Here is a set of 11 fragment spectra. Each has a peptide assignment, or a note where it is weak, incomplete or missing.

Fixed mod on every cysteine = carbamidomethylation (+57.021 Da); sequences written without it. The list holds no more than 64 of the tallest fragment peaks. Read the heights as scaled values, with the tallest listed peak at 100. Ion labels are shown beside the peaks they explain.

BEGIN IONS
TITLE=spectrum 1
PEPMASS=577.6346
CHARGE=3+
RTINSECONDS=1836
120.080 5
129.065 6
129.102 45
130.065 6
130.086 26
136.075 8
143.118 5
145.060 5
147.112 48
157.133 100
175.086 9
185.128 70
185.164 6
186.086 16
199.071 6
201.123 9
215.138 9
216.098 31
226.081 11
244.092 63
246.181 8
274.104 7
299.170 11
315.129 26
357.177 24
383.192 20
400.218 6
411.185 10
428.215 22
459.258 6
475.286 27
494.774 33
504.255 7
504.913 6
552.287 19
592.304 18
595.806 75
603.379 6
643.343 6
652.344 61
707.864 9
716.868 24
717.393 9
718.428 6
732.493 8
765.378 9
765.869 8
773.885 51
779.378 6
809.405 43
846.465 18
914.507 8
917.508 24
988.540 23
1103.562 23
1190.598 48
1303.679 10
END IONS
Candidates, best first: no reliable match

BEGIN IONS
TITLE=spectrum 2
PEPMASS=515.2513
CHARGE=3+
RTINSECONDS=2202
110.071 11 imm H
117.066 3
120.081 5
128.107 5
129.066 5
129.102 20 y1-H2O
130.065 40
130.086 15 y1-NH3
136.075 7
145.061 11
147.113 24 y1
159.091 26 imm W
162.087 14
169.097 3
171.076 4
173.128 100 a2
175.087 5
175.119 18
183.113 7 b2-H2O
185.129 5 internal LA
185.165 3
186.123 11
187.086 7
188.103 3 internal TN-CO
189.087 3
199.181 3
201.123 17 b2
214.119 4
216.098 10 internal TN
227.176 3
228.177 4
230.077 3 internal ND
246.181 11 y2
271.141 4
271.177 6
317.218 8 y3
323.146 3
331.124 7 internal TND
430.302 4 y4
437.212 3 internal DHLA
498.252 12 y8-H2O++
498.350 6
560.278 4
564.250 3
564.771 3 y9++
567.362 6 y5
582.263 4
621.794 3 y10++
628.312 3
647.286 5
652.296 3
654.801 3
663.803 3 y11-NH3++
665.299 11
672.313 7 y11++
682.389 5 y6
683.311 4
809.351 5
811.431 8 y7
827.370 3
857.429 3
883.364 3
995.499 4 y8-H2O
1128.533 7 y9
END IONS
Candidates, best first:
#1 SLTNDW[Oxidation]EDHLAVK (confidence 75%)

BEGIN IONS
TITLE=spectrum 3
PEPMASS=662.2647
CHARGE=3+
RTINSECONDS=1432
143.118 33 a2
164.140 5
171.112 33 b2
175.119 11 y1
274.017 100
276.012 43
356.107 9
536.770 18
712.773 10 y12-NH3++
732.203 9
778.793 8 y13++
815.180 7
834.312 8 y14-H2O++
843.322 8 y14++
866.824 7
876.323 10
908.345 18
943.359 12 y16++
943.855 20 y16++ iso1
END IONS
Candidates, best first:
#1 VAEEDQEDSGHDTM[Oxidation]SYR (confidence 35%)

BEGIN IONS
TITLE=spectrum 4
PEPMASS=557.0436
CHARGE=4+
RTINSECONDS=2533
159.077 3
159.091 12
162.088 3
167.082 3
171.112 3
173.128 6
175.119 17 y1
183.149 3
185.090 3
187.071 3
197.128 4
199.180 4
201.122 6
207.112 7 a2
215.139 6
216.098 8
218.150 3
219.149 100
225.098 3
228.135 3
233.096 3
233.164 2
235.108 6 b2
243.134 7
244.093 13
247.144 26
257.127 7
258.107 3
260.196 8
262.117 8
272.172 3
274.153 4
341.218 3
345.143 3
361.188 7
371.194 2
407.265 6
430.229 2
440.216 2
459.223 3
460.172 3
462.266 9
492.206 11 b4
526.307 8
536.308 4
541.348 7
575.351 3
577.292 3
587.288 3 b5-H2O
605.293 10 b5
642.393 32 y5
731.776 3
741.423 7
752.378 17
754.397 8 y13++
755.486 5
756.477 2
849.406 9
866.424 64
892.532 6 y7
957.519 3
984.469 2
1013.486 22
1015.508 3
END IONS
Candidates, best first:
#1 FSQELLSN[Deamidated]GELNHLPLKER (confidence 75%)
#2 FSQELLSNGELN[Deamidated]HLPLKER (confidence 15%)

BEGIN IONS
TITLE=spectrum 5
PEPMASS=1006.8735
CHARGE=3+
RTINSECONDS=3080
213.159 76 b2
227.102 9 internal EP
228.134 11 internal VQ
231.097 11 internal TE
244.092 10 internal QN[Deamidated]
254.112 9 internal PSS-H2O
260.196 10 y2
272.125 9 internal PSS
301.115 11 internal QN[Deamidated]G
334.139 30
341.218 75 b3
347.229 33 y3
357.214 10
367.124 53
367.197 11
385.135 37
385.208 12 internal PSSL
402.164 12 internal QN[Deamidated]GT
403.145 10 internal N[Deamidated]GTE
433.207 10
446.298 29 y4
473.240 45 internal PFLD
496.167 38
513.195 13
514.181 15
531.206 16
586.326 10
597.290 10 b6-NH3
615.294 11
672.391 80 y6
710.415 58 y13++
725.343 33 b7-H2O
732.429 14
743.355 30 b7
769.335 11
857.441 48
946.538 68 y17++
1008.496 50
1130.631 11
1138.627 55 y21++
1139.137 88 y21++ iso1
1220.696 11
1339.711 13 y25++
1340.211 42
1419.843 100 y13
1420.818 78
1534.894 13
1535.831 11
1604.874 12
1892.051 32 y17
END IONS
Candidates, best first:
#1 LVQN[Deamidated]GTEPSSLPFLDPNARPLVPEVSIK (confidence 40%)

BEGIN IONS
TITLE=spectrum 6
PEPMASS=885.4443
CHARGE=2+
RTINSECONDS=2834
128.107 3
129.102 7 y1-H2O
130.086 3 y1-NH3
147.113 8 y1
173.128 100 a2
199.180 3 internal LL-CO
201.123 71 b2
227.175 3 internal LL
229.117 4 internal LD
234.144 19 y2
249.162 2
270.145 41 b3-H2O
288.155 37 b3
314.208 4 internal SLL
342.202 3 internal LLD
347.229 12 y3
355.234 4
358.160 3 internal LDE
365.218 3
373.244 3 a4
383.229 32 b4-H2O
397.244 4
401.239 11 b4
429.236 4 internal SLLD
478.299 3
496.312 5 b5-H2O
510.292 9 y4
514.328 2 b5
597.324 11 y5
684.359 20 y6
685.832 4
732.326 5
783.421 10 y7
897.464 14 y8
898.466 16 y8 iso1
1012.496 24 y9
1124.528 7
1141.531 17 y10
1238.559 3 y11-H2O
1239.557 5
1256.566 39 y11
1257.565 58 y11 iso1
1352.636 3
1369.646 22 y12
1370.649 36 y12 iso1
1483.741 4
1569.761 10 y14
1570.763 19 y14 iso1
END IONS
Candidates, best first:
#1 TVSLLDEN[Deamidated]NVSSYLSK (confidence 75%)
#2 TVSLLDENN[Deamidated]VSSYLSK (confidence 25%)

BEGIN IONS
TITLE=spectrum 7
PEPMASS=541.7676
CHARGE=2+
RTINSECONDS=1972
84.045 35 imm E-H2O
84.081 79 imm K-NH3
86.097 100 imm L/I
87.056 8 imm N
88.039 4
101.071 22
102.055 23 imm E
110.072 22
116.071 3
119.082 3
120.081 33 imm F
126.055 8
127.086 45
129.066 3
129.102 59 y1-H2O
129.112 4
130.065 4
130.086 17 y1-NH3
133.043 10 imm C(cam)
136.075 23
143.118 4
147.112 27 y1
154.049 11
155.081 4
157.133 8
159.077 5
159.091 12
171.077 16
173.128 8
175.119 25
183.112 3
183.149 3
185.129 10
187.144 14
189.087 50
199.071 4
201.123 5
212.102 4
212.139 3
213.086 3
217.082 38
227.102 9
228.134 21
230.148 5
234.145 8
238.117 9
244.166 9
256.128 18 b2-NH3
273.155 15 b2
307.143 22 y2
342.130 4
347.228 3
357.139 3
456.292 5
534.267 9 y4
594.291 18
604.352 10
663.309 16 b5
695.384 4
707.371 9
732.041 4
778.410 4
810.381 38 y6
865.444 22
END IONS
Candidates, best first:
#1 TK[Carbamyl]FENLCK (confidence 90%)
Mods: carbamylation on K2; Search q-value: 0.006; Order not shown by the fragments: T1-K2, F3-E4

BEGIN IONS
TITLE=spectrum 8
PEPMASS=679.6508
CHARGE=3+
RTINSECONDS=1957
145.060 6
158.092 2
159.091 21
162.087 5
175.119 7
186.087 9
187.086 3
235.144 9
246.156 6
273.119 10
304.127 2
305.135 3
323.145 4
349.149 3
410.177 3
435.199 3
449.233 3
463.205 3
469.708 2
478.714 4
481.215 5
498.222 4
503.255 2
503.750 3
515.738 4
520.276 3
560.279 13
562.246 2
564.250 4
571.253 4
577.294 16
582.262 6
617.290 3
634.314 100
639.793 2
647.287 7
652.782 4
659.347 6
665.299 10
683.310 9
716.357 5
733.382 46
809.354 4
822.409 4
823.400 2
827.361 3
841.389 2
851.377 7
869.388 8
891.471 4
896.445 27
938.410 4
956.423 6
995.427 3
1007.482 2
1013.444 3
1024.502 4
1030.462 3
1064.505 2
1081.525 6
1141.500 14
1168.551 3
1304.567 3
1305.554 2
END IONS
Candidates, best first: no confident match

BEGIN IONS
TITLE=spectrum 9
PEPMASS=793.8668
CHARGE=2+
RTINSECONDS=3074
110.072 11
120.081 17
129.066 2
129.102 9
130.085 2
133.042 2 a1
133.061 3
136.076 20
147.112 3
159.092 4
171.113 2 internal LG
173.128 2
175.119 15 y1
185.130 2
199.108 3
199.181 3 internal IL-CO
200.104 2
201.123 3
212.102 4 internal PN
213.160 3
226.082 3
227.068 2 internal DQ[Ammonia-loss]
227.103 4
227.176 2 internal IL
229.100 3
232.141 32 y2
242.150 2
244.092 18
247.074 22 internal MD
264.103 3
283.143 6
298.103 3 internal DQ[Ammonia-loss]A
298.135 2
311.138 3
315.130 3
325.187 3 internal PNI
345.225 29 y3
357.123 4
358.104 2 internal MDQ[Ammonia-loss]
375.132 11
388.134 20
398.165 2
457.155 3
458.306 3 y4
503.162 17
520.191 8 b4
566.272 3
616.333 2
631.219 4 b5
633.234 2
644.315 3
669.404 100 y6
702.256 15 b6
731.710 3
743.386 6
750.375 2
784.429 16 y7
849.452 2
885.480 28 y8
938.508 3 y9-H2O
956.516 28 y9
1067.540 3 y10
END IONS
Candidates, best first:
#1 CLMDQ[Ammonia-loss]ATDPNILGR (confidence 65%)

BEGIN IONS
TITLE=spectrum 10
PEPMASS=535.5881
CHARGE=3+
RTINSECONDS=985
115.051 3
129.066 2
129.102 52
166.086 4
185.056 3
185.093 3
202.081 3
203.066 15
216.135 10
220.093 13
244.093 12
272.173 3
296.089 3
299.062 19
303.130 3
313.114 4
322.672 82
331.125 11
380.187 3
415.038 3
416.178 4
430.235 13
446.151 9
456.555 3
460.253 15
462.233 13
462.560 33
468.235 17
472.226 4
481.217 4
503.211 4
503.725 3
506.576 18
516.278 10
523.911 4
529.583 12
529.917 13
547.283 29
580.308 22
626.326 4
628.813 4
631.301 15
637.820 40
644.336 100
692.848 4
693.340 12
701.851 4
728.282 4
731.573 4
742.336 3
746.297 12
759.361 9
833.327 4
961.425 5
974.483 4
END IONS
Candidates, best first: unassigned

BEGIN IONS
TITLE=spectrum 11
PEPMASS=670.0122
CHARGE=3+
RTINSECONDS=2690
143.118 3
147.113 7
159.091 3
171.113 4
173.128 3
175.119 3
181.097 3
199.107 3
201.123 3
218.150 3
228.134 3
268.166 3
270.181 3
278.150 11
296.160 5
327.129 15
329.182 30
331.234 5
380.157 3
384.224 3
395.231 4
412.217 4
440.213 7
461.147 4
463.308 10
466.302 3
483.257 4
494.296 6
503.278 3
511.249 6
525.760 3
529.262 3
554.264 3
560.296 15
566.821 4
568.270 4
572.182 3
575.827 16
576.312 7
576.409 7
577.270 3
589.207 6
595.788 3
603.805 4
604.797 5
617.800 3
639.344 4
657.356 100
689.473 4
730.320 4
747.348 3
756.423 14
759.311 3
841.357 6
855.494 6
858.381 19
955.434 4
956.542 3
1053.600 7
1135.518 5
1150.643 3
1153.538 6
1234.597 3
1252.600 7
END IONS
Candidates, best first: no confident match

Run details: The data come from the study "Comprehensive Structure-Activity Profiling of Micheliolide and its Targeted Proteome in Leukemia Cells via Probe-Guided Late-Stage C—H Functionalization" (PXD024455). Sample species: Homo sapiens. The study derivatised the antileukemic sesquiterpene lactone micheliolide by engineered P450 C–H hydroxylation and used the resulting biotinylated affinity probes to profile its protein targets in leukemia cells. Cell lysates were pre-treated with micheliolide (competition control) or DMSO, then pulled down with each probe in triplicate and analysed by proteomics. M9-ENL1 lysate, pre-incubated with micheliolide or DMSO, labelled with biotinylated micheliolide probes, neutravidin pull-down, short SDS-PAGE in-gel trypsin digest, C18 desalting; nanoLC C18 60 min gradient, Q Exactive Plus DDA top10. Experimental condition: strain: M9-ENL1; material: cell lysate; extract: neutravidin pull-down with biotinylated micheliolide probe. Protein digestion was performed with trypsin. Instrument: Q Exactive Plus (fragmentation by HCD).